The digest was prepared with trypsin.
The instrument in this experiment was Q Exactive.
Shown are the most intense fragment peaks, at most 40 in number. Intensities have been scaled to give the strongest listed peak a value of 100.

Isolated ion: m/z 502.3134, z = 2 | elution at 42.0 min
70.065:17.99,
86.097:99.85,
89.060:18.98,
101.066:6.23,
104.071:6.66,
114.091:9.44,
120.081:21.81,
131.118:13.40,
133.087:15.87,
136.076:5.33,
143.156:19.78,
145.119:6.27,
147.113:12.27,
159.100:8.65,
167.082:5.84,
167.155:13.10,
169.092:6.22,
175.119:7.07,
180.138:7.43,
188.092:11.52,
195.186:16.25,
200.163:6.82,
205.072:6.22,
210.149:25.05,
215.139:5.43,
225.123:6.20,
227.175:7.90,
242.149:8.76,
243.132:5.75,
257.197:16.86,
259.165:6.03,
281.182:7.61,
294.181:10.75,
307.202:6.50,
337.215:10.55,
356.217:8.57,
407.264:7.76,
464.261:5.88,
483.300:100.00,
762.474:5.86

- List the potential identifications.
    LQEIILFK - 98%

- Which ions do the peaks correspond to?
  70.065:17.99 n/a,
86.097:99.85 Imm-L/I,
89.060:18.98 n/a,
101.066:6.23 n/a,
104.071:6.66 n/a,
114.091:9.44 n/a,
120.081:21.81 Imm-F,
131.118:13.40 n/a,
133.087:15.87 n/a,
136.076:5.33 n/a,
143.156:19.78 n/a,
145.119:6.27 n/a,
147.113:12.27 y1,
159.100:8.65 n/a,
167.082:5.84 n/a,
167.155:13.10 n/a,
169.092:6.22 n/a,
175.119:7.07 n/a,
180.138:7.43 n/a,
188.092:11.52 n/a,
195.186:16.25 n/a,
200.163:6.82 n/a,
205.072:6.22 n/a,
210.149:25.05 n/a,
215.139:5.43 n/a,
225.123:6.20 b2-NH3,
227.175:7.90 n/a,
242.149:8.76 b2,
243.132:5.75 n/a,
257.197:16.86 n/a,
259.165:6.03 n/a,
281.182:7.61 n/a,
294.181:10.75 y2,
307.202:6.50 n/a,
337.215:10.55 n/a,
356.217:8.57 int(EII),
407.264:7.76 y3,
464.261:5.88 n/a,
483.300:100.00 n/a,
762.474:5.86 y6

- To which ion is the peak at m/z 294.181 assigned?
  The peak at m/z 294.181 comes from y2, that is, the last 2 residues (FK), charge 1+.

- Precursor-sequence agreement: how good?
  Computed m/z 502.3130, giving +0.9 ppm error.

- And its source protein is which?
  Uncharacterized protein (LOC112277888, A0A2K1IB77, Physcomitrium patens), residues 695 to 702; it is shared, with other genes numbering 1.